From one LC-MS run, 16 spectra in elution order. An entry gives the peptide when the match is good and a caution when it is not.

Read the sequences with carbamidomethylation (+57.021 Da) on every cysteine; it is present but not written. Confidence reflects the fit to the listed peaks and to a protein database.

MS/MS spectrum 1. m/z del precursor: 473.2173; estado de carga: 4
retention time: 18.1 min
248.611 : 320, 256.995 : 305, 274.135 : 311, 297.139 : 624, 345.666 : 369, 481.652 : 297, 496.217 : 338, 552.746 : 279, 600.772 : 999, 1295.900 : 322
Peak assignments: 345.666 = b5^2
Matches:
1. ERFAWALAMAGEDFEF [toss-up, 60%]

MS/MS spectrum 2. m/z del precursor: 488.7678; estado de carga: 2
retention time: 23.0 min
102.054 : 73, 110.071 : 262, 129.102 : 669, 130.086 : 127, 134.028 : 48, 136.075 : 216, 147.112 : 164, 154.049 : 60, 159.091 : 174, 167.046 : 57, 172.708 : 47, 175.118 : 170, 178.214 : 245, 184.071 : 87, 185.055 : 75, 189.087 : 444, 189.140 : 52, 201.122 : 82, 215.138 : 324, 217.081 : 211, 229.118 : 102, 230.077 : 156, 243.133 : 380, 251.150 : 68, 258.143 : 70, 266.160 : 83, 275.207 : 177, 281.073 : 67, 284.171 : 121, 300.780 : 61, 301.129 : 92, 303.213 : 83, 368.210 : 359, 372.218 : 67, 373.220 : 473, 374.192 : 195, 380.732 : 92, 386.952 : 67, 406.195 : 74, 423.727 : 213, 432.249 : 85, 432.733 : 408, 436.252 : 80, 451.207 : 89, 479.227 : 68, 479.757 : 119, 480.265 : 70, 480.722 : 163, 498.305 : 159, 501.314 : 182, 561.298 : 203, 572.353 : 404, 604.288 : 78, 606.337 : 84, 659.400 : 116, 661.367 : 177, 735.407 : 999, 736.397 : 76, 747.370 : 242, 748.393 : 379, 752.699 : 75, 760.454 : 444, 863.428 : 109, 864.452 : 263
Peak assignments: 147.112 = y1 +K; 275.207 = y2 +K; 760.454 = y7; 380.732 = y7^2; 217.081 = b2 +SE; 129.102 = y1-H2O; 130.086 = y1-NH3; 189.087 = a2; 102.054 = immonium E
Matches:
1. SETGVLDKK [toss-up, 60%]
Another precursor seems to contribute: IEYAKPTR [z=2] - 175.118 = y1; 243.133 = b2; 373.220 = y3; 406.195 = b3; 501.314 = y4; 572.353 = y5; 735.407 = y6; 864.452 = y7

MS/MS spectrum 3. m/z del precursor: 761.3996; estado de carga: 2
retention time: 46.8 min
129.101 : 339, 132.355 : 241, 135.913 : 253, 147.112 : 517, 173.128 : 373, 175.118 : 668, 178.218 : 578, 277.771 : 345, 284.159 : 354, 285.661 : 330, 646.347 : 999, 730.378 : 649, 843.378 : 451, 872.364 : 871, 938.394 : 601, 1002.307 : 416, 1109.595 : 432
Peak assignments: none
Matches: no peptide assigned

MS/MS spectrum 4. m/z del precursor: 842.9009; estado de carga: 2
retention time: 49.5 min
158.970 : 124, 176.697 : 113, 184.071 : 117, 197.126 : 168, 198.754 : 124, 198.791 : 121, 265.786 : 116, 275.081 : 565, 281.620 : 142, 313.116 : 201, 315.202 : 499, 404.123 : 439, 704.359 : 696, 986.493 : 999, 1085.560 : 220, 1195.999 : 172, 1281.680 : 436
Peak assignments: 704.359 = y6; 986.493 = y9 +PNA; 1085.560 = y10 +V; 1281.680 = y12 +PV; 275.081 = b2 +NC; 404.123 = b3 +E; 197.126 = int PV
Matches:
1. NCEPVVPNAPPAYEK [very likely, 90%]
Cleavages seen: 5 of 14
Species: Homo sapiens

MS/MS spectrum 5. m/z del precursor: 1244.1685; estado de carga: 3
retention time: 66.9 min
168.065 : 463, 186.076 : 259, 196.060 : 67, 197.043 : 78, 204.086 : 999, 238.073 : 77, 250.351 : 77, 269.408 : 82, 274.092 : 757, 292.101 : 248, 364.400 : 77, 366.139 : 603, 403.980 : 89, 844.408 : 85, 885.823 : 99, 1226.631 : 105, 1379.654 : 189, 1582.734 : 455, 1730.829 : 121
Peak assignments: none
Matches: no peptide assigned

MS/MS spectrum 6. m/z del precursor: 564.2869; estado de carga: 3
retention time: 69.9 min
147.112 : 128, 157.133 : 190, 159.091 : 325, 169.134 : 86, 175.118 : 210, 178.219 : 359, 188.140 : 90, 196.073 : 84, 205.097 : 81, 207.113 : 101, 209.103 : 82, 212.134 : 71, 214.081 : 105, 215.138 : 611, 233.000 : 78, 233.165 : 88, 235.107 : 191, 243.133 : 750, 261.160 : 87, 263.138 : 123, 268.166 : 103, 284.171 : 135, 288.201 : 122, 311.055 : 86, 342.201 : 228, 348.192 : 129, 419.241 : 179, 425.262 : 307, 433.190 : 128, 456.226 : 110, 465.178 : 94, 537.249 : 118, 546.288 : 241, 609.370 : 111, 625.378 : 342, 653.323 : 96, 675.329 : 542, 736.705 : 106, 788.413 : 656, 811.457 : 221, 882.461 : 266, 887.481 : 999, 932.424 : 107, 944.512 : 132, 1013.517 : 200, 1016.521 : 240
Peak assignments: none
Matches: unassigned

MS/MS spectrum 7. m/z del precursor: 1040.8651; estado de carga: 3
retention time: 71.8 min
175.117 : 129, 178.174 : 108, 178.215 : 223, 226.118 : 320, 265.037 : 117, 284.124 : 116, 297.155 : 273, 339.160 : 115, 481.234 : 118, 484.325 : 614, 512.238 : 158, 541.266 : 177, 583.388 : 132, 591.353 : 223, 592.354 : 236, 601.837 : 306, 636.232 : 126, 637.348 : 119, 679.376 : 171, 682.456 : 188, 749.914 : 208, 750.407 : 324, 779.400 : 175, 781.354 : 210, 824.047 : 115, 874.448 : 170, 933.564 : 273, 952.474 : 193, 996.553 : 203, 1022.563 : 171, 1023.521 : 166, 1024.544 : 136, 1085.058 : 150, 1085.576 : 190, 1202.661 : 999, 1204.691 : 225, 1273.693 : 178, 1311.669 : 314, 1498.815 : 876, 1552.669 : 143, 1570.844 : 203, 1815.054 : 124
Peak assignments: none
Matches: no peptide assigned
Several fragments fit a peptide of similar m/z: VASGPSPGEGISPQSAQAPQAPGDNHVVPVLR [z=3] - 175.117 = y1; 484.325 = y4; 583.388 = y5; 682.456 = y6; 933.564 = y8; 952.474 = b11; 1202.661 = y11; 1273.693 = y12; 1498.815 = y14

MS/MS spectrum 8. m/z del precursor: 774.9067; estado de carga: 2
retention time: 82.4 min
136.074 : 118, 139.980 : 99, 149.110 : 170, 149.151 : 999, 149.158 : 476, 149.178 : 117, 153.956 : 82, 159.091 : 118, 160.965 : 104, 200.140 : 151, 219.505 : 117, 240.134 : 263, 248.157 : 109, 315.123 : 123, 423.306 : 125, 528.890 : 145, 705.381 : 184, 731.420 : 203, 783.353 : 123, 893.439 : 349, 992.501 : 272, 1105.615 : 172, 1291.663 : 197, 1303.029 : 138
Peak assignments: 248.157 = y2 +TK; 705.381 = y7; 893.439 = y9 +GM; 992.501 = y10 +V; 1291.663 = y12 +WL; 240.134 = b2-H2O; 159.091 = immonium W
Matches:
1. KEWLVGMLGAESTK [very likely, 90%]
Cleavages seen: 5 of 13
Species: Homo sapiens

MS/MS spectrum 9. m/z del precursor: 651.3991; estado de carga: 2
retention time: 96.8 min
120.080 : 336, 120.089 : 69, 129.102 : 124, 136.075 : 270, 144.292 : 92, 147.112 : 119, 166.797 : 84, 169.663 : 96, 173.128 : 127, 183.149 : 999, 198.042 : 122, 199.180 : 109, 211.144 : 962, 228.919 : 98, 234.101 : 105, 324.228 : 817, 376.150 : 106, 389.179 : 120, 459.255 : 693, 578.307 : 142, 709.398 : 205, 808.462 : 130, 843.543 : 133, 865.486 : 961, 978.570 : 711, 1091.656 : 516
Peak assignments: 147.112 = y1 +K; 1091.656 = y10; 211.144 = b2 +LP; 129.102 = y1-H2O; 183.149 = a2; 120.080 = immonium F
Matches:
1. LPFLGLALSSRK [long shot, 20%]
2. LPLFGLALSSRK [long shot, 10%]

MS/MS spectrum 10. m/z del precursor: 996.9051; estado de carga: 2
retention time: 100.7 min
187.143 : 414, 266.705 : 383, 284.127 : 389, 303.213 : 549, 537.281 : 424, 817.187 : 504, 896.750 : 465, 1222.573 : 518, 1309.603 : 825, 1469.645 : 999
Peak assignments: 537.281 = y5; 1222.573 = y11; 1309.603 = y12 +S; 1469.645 = y13 +C
Matches:
1. TCDFCSDAEELQSAFGR [very likely, 90%]
Cleavages seen: 4 of 16
Species: Homo sapiens

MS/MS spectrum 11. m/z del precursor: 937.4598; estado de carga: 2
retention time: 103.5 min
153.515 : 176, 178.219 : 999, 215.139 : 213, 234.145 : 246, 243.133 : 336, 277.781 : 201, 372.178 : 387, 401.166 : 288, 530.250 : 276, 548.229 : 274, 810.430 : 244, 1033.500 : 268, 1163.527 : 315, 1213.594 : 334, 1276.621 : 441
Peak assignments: 234.145 = y2 +SK; 810.430 = y8; 1213.594 = y12; 401.166 = b4; 548.229 = b5 +F
Matches:
1. DDLGFITSSQSAAYAISK [very likely, 90%]
Cleavages seen: 5 of 17
Species: Homo sapiens

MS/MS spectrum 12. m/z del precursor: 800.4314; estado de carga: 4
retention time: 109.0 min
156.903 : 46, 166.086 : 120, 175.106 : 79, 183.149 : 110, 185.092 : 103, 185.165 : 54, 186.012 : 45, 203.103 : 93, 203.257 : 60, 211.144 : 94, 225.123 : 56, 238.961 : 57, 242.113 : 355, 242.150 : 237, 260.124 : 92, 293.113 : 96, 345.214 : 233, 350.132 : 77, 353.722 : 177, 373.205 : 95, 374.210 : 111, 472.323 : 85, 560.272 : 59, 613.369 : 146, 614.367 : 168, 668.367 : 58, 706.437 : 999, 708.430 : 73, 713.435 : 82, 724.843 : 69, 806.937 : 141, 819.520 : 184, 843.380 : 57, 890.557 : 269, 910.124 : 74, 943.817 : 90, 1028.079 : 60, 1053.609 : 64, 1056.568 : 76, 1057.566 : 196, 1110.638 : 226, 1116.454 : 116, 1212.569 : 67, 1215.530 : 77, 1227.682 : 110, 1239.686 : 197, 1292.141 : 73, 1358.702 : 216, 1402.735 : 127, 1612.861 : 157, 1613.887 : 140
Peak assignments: none
Matches: none found
Several fragments fit a peptide of similar m/z: TTGIVM[+15.9949]DSGDGVTHTVPIYEGYALPHAILR [z=4] - 203.103 = b2; 260.124 = b3; 472.323 = y4; 706.437 = y6; 819.520 = y7; 890.557 = y8; 1110.638 = y10; 1239.686 = y11

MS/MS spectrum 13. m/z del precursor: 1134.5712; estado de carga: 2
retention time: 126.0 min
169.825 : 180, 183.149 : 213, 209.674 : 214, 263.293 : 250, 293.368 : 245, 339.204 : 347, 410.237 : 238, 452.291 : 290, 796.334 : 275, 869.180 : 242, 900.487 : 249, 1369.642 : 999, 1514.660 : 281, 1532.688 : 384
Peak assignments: 1369.642 = y12; 1532.688 = y13 +Y; 452.291 = b4; 183.149 = a2; 339.204 = int PLQ; 410.237 = int PLQA
Matches:
1. LPLQANVYPMTTMAYIQDAK [toss-up, 60%]

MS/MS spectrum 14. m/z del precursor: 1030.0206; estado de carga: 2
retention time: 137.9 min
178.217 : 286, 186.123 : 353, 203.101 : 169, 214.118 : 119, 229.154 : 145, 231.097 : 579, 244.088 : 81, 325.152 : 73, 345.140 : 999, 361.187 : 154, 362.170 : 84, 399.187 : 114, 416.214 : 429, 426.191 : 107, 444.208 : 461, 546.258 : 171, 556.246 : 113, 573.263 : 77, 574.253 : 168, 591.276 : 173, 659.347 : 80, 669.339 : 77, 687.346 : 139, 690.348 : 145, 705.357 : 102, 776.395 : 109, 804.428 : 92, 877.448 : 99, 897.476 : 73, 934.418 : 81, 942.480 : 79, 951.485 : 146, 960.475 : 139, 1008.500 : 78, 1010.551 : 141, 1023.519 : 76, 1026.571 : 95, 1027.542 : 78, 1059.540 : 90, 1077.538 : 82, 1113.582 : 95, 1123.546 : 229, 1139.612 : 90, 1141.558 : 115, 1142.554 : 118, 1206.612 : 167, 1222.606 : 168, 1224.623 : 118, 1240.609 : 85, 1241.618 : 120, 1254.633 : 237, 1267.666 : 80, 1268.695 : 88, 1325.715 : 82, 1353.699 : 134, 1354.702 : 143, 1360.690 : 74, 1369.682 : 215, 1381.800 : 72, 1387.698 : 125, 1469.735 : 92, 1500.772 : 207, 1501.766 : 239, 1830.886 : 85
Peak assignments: 951.485 = y9; 1123.546 = y11 +TA; 1222.606 = y12 +V; 1354.702 = b12; 669.339 = b12-NH3^2
Matches:
1. VVDTRHEVTAVFAADAMAR [toss-up, 60%]

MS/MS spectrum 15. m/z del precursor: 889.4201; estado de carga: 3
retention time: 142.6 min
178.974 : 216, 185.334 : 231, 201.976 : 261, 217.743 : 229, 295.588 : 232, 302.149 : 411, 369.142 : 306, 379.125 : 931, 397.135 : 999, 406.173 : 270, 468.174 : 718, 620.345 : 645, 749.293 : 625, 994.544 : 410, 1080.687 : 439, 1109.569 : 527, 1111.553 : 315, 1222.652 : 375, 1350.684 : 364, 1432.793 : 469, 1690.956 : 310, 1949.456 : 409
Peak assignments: 620.345 = y6; 994.544 = y9 +FNI; 1109.569 = y10 +D; 1222.652 = y11 +L; 1432.793 = y13 +PI; 397.135 = b4-H2O; 468.174 = b5-H2O
Matches:
1. [-17.0265]-QDSTAPSSTSSSDPILDFNISLAMAK [toss-up, 60%]

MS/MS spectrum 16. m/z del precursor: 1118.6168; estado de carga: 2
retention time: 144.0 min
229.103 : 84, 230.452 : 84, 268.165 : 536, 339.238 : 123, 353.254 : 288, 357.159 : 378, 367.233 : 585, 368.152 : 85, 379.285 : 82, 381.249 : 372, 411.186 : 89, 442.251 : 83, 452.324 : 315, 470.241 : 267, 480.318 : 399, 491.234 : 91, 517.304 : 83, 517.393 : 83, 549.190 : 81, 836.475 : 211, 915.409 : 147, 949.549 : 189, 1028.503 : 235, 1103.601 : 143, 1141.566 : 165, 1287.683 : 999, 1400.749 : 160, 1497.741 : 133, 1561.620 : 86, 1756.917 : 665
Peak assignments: 1103.601 = y9; 1287.683 = y11 +PS; 1756.917 = y15; 268.165 = b3 +IPG; 381.249 = b4 +I; 480.318 = b5 +V; 836.475 = b8 +PMQ; 949.549 = b9 +I; 353.254 = a4; 452.324 = a5; 357.159 = int PMQ; 367.233 = int PGIV; 411.186 = int PSPE; 470.241 = int PMQI
Matches:
1. IPGIVPMQIPSPEVFEELIK [very likely, 90%]
Cleavages seen: 6 of 19
Species: Homo sapiens

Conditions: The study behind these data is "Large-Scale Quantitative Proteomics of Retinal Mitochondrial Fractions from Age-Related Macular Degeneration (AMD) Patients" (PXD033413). The analysed material came from Homo sapiens. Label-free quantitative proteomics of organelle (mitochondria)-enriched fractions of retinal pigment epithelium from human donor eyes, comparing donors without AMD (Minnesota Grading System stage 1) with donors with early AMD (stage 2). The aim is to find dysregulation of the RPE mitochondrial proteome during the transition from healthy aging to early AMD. Sample details: material: retinal pigment epithelium, organelle-enriched fraction; clinical group: no AMD (Minnesota Grading System stage 1). Proteins were digested with trypsin. MS instrument: Orbitrap Fusion Lumos.